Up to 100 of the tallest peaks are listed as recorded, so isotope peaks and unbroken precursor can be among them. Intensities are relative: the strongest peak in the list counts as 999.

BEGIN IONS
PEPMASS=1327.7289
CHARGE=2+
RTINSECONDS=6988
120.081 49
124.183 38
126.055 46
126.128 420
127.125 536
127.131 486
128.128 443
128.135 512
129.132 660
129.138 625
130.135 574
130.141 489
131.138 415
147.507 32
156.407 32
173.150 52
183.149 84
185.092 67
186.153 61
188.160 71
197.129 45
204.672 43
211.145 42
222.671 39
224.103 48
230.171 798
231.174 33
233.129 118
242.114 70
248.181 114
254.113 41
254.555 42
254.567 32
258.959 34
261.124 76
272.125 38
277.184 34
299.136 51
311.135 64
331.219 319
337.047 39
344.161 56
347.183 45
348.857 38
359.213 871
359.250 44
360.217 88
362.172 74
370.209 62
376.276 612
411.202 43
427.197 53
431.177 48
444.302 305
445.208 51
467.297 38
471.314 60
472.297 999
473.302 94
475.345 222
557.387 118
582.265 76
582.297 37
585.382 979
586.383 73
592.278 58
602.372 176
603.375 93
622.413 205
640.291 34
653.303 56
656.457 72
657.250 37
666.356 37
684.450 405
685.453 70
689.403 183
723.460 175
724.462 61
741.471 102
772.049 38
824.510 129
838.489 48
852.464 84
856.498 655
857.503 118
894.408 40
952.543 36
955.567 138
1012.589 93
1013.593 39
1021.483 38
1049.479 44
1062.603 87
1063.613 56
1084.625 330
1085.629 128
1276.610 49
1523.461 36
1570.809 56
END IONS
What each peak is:
y1+ +K(+229.16): 376.276
y2+ +V: 475.345
y3+ +F: 622.413
y4+ +T: 723.460
y5+ +T: 824.510
y7+ +PY: 1084.625
b1+ +(+229.16)-E: 359.213
b2+ +I: 472.297
b3+ +L: 585.382
b4+ +V: 684.450
b5+ +G: 741.471
b6+ +D: 856.498
b7+ +V: 955.567
b8+ +G: 1012.589
b13+: 1570.809
y1-NH3+: 359.250
b6-H2O+: 838.489
a1+: 331.219
a2+: 444.302
a3+: 557.387
a4+: 656.457
internal PY-CO: 233.129
internal PY: 261.124
internal VGD: 272.125
internal PYT-H2O: 344.161
internal PYT: 362.172
internal TVDD: 431.177
immonium F: 120.081
intact tag: 230.171
tag reporter: 126.128
tag reporter: 127.125
tag reporter: 127.131
tag reporter: 128.128
tag reporter: 128.135
tag reporter: 129.132
tag reporter: 129.138
tag reporter: 130.135
tag reporter: 130.141
tag reporter: 131.138
intact tag M+1: 231.174
b1+ M+1: 360.217
b2+ M+1: 473.302
b3+ M+1: 586.383
b4+ M+1: 685.453
y4+ M+1: 724.462
b6+ M+1: 857.503
b8+ M+1: 1013.593
y7+ M+1: 1085.629
Assignment: (+229.16)-EILVGDVGQTVDDPYTTFVK(+229.16)
Match probability: 99%
Next best: none
Modified residues: a TMT 6/10/11-plex tag on the N-terminus and a TMT 6/10/11-plex tag on K20 | Chemical formula: C115[13C]8H194N24[15N]2O38 | Calculated mass: 2653.4256 Da | Error: +6.6 ppm | Explained intensity: 83% | Bonds covered: 14 of 19 | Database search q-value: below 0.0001 | Species: Mus musculus | Measured neutral mass: 2653.443 Da | Order not shown by the fragments: Q9-D13, P14-Y15

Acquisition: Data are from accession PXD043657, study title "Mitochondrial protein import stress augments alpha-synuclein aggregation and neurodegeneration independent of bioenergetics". The sample was obtained from Mus musculus. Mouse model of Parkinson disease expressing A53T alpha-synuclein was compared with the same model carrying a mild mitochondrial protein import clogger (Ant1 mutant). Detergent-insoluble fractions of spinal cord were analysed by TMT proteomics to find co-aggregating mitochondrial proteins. The sample: material: spinal cord, Triton X-100 insoluble fraction; extract: 0.5% Triton X-100 insoluble fraction. The sample was digested using trypsin. Run on Orbitrap Fusion Lumos.